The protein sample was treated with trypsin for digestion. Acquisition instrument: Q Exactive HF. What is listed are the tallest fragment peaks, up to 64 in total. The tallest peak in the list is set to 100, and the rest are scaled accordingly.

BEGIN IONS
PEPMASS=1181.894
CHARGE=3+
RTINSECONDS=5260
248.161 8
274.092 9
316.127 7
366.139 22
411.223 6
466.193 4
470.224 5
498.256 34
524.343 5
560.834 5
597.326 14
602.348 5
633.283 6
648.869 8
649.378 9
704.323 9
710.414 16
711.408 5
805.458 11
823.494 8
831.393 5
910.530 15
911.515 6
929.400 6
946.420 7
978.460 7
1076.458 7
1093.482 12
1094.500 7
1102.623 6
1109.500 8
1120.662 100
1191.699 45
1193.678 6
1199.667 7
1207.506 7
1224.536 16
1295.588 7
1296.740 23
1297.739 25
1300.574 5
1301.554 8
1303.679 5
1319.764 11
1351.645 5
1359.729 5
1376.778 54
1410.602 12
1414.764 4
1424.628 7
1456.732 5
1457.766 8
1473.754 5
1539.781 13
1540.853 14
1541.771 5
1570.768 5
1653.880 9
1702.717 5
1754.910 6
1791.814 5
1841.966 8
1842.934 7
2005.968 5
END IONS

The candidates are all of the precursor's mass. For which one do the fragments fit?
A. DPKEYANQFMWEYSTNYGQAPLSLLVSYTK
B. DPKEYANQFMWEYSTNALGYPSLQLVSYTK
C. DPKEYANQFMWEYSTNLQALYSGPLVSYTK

Best fit: A
For the b and y ions, the match counts are 23 for A, 16 for B and 16 for C.

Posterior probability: 99%
Marked peaks:
248.161,y2
316.127,internal WE
411.223,y3
466.193,internal YSTN
470.224,b4
498.256,y4
524.343,internal PLSLL
560.834,y10 2+
597.326,y5
633.283,b5
704.323,b6
710.414,y6
823.494,y7
910.530,y8
929.400,b8-NH3
946.420,b8
1076.458,b9-NH3
1093.482,b9
1120.662,y10
1191.699,y11
1207.506,b10-NH3
1224.536,b10
1319.764,y12
1376.778,y13
1410.602,b11
1653.880,y15
1702.717,b13
1754.910,y16
1841.966,y17